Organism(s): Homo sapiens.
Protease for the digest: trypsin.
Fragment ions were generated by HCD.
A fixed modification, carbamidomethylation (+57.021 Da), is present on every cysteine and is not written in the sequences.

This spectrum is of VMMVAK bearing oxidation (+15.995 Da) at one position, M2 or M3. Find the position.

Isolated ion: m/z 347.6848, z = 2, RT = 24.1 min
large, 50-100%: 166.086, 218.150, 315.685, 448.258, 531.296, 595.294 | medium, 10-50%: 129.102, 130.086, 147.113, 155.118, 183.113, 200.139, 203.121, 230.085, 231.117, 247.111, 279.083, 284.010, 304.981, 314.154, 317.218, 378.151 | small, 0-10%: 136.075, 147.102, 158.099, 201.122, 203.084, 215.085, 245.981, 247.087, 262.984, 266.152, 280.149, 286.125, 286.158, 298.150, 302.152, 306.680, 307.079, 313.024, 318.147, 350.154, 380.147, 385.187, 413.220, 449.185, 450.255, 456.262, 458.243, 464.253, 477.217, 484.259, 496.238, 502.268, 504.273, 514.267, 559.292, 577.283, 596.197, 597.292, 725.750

With the modification on M2 there is a fit to b2 at 247.111 and y4 at 448.258; with it on M3 there is not. The site is M2, and the peptide is written VM(ox)MVAK.

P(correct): 0.98
Peaks accounted for:
m/z 129.10: y1-H2O
m/z 130.09: y1-NH3
m/z 147.11: y1
m/z 183.11: b2-CH4SO
m/z 200.14: y2-H2O
m/z 201.12: y2-NH3
m/z 203.12: MV-CO internal
m/z 218.15: y2
m/z 231.12: MV internal
m/z 247.11: b2
m/z 266.15: y5-CH4SO^2
m/z 279.08: M(ox)M internal
m/z 298.15: y5^2
m/z 302.15: MVA internal
m/z 314.15: b3-CH4SO
m/z 315.69: p-CH4SO^2
m/z 317.22: y3
m/z 350.15: a3
m/z 378.15: b3
m/z 413.22: b4-CH4SO
m/z 448.26: y4
m/z 477.22: b4
m/z 484.26: b5-CH4SO
m/z 531.30: y5-CH4SO
m/z 595.29: y5